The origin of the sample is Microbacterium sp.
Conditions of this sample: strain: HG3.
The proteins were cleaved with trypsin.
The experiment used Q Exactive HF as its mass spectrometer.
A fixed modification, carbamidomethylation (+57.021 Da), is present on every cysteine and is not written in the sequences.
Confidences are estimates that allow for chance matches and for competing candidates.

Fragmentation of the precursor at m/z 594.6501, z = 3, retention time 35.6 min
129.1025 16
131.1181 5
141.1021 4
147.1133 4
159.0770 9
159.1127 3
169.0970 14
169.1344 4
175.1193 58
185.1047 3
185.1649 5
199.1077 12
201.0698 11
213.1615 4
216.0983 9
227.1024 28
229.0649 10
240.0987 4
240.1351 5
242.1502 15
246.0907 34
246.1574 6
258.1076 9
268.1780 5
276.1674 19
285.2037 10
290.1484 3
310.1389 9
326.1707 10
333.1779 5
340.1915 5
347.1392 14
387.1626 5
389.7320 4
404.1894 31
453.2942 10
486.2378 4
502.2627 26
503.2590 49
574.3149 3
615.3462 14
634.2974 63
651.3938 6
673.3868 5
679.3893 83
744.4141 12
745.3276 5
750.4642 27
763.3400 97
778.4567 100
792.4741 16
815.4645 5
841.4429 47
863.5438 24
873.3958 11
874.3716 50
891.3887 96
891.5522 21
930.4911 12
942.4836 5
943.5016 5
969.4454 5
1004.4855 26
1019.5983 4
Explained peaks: [(175.12, "y(1)"), (290.15, "y(2)"), (404.19, "y(3)"), (503.26, "y(4)"), (634.30, "y(5)"), (763.34, "y(6)"), (1004.49, "y(8)"), (285.20, "b(2)"), (453.29, "b(4)"), (679.39, "b(6)"), (778.46, "b(7)"), (389.73, "b(7)++"), (1019.60, "b(9)"), (387.16, "y(3)-NH3"), (745.33, "y(6)-H2O"), (873.40, "y(7)-H2O"), (874.37, "y(7)-NH3"), (268.18, "b(2)-NH3"), (651.39, "a(6)"), (750.46, "a(7)"), (141.10, "int(PA-CO)"), (169.10, "int(PA)"), (185.16, "int(VI-CO)"), (199.11, "int(PE-CO)"), (213.16, "int(VI)"), (227.10, "int(PE)"), (240.10, "int(QE-H2O)"), (242.15, "int(IQ)"), (258.11, "int(QE)"), (326.17, "int(PEV)")]
ID: KRPAPEVIQEMVNDR
Confidence: near certain, 99%
Modified residues: none
Chemical formula: C75H128N24O24S
Calculated monoisotopic mass: 1780.9254 Da
Mass error: +1.7 ppm
Bonds covered: 10 of 14
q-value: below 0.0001
Precursor neutral mass: 1780.928 Da